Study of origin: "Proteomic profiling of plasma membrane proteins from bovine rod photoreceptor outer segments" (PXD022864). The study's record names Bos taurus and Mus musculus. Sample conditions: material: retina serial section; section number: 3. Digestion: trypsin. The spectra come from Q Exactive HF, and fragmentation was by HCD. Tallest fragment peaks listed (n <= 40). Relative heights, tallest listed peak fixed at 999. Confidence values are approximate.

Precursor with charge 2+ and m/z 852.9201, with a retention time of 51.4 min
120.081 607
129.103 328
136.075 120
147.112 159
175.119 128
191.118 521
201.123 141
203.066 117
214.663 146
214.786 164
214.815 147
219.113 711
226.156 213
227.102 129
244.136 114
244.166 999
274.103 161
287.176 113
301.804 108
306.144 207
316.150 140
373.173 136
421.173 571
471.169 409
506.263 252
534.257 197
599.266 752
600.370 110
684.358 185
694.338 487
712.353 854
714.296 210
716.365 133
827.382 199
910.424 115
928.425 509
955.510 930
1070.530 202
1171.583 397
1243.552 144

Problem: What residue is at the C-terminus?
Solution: Lysine, written K.

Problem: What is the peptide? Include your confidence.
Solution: FASDITDPEEDKIPK
Match probability: 99%

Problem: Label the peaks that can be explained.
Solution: immonium F (120.081) | y1-H2O (129.103) | y1 (147.112) | a2 (191.118) | internal SD (203.066) | b2 (219.113) | y2-H2O (226.156) | internal PE (227.102) | y2 (244.166) | internal ASD (274.103) | b3 (306.144) | internal SDI (316.150) | internal EDK (373.173) | b4 (421.173) | internal DPEE (471.169) | a5 (506.263) | b5 (534.257) | internal PEEDK (599.266) | y5 (600.370) | internal PEEDKI (712.353) | y8 (955.510) | y9 (1070.530) | y10 (1171.583)

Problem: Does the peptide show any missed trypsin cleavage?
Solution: Yes: after K12 (1 in all).

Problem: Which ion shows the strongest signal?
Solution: mz=244.166; ion=y2; description=the last 2 residues (PK), charge 1+